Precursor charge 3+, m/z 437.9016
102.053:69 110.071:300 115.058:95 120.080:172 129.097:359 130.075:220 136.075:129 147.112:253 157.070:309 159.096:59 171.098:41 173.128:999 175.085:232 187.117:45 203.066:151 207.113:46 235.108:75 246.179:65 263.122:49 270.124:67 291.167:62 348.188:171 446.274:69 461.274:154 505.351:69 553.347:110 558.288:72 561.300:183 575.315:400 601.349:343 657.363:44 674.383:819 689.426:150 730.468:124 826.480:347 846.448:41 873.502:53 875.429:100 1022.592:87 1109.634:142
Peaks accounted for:
mz,ion
147.112,y1
246.179,y2
173.128,y3++
689.426,y7
826.480,y8
1022.592,y10
1109.634,y11
203.066,b2
110.071,imm H
Rank 1: SDSPVHGLSSVVK
Estimated probability: 99%
Molecular formula: C56H94N16O20
Monoisotopic mass: 1310.6830 Da
Share of listed intensity explained: 34%
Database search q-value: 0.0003
Order not fixed by the main ion series: S1-D2, P4-V5, G7-S10

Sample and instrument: Digest: trypsin.